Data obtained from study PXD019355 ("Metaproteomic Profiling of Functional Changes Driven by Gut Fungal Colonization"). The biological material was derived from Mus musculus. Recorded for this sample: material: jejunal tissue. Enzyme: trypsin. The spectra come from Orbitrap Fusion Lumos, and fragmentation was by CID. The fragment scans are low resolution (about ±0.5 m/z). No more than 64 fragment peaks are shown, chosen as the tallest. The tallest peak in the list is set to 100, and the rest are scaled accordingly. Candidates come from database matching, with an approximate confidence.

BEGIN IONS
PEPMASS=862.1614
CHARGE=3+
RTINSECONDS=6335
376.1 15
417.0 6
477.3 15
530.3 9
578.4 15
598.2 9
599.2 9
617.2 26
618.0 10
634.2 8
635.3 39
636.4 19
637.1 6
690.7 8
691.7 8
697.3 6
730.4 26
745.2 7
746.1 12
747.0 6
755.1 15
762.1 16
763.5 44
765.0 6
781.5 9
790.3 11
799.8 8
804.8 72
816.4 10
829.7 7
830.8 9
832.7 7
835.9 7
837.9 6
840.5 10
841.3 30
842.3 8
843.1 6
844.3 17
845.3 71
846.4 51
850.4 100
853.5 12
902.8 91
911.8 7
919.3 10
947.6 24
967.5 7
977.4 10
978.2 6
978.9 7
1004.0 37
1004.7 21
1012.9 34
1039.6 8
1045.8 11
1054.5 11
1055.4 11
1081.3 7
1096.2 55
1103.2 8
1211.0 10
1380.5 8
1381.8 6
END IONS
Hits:
1. [TMT6plex]-TGPIQGGLQEGLQVTLQGTTK[TMT6plex] (99%)
Formula: C107[13C]8H196N28[15N]2O36
Calculated monoisotopic mass: 2583.4638 Da
Precursor mass error: -0.5 ppm
Intensity explained: 43%
Cleavages seen: 12 of 20
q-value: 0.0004
From protein: Galectin-9 (Lgals9, O08573)
Location: 18-38
Protein's organism: Mus musculus
Cleavage: one end was not made by the enzyme
Order not shown by the fragments: T1-I4, Q5-G7, Q9-G11, T15-L16
Peaks accounted for: 376.1 (y1) | 477.3 (y2) | 578.4 (y3) | 635.3 (y4) | 763.5 (y5) | 977.4 (y7) | 816.4 (y13++) | 598.2 (b4) | 840.5 (b7) | 634.2 (b11++) | 690.7 (b12++) | 755.1 (b13++) | 804.8 (b14++) | 911.8 (b16++) | 1004.0 (b18++) | 1054.5 (b19++) | 902.8 (b16-H2O++) | 1045.8 (b19-H2O++) | 1096.2 (b20-H2O++) | 636.4 (y4 isotope)